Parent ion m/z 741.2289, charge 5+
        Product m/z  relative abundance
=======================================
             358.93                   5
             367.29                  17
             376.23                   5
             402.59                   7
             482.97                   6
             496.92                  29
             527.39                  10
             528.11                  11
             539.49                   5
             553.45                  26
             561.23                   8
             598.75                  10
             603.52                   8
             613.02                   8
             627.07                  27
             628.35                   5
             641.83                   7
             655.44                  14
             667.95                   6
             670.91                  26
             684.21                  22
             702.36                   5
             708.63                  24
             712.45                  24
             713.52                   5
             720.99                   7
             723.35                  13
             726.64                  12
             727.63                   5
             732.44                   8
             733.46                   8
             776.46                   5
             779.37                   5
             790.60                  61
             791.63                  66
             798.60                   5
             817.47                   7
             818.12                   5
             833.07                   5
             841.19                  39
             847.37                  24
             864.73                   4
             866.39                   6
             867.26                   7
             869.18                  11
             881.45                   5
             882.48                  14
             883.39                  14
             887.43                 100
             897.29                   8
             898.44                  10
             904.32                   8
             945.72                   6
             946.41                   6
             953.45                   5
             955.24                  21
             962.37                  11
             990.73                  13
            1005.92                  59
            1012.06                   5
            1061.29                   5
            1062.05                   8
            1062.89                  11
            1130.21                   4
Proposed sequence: (tmt)-EK(tmt)FELFGGNVISELVSC(cam)EK(tmt)DK(tmt)K(tmt)
Assignment confidence: 99%
Not ruled out: -
Modified residues: a TMT 6/10/11-plex tag on the N-terminus, a TMT 6/10/11-plex tag on K2, carbamidomethylation on C17, a TMT 6/10/11-plex tag on K19, a TMT 6/10/11-plex tag on K21 and a TMT 6/10/11-plex tag on K22
Elemental formula: C153[13C]20H282N33[15N]5O47S
Monoisotopic mass: 3701.1088 Da
Precursor error: -0.2 ppm
Share of listed intensity explained: 54%
Protein's organism: Saccharomyces cerevisiae
Assignments:
ion	m/z
y2 2+	367.29
y1	376.23
b4 2+	496.92
b5 2+	553.45
y4 2+	603.52
b6 2+	627.07
b7 2+	655.44
y5 2+	667.95
y11 3+	670.91
b8 2+	684.21
y12 3+	708.63
y2	733.46
b10 2+	790.60
y7 2+	791.63
y8 2+	841.19
b11 2+	847.37
b13 2+	955.24
y10 2+	962.37
y11 2+	1005.92
b15 2+	1061.29
y12 2+	1062.05

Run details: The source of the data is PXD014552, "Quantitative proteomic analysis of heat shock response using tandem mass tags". The biological source of the sample is Saccharomyces cerevisiae. Sample conditions: run type: fraction series; method: TMT 2-plex, multinotch SPS-MS3, Orbitrap Fusion; fraction: super-fraction 5. MS2 resolution: low (0.5 m/z tolerance).